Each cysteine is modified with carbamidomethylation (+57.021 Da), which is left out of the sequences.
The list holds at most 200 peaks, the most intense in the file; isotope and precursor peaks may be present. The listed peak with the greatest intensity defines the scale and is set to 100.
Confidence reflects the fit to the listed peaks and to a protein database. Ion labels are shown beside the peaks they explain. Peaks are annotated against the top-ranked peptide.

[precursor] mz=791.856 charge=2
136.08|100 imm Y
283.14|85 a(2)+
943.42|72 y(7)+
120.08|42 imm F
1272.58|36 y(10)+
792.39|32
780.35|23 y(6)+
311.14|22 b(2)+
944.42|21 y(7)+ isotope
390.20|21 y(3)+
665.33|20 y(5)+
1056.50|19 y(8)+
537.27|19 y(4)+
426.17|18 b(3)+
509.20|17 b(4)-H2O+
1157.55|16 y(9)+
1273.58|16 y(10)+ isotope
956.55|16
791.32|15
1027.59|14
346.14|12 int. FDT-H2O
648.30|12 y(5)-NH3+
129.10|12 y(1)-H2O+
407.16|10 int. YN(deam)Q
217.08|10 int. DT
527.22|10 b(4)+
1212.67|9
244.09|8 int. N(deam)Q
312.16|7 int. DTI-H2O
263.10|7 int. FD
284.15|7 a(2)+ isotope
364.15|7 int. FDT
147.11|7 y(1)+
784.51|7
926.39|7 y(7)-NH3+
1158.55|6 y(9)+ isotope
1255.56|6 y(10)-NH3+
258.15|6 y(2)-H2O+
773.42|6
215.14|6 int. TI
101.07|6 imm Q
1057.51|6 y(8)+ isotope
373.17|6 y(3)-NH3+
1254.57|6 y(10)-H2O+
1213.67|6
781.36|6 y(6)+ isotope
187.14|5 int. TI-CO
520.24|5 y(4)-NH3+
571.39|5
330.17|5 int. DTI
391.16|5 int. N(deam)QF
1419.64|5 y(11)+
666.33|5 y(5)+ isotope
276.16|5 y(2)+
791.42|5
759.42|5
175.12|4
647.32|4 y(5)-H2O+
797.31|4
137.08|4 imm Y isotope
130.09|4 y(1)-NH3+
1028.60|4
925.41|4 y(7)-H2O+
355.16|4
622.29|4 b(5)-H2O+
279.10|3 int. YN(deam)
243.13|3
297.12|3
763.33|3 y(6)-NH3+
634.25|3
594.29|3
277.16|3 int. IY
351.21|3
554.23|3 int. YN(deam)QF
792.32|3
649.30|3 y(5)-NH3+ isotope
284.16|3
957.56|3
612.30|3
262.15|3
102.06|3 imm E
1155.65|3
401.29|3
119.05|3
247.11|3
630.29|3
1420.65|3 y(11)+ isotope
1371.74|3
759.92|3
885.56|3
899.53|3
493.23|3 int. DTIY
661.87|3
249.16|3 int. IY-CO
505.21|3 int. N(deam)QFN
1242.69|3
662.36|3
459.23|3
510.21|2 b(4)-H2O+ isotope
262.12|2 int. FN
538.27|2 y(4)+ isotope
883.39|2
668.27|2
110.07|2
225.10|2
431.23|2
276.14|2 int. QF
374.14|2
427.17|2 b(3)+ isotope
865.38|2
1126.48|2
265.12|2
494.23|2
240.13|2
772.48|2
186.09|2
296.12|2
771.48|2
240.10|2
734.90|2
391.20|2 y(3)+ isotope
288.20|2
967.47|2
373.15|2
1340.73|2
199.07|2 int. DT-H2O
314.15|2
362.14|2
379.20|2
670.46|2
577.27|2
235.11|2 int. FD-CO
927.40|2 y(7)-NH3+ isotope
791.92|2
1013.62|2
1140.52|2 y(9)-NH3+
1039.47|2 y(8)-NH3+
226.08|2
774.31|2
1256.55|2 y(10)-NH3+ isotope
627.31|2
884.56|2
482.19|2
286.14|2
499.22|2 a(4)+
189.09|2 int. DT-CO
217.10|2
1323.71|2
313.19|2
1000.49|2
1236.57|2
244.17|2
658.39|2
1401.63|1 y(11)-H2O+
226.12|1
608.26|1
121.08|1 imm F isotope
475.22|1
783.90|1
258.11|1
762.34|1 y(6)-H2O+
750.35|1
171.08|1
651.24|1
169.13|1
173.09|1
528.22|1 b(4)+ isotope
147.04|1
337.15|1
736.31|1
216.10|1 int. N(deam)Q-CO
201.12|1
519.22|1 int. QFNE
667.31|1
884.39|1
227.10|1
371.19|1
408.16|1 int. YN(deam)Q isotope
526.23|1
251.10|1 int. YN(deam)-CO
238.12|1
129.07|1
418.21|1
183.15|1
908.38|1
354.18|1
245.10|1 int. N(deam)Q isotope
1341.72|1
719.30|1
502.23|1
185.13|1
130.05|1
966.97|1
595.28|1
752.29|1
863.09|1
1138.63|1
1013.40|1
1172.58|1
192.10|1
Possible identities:
1. YFDTIYN(deam)QFNEK (very strong)
Matched intensity: 72% | Stretches of unproven order: none

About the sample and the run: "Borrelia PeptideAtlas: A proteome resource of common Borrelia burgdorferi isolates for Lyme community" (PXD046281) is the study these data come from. Taxonomy: Borreliella burgdorferi. Experimental condition: run type: fraction series; strain: B31-5A4; extract: total proteome, high pH reversed-phase fractionation; fraction: fraction 14.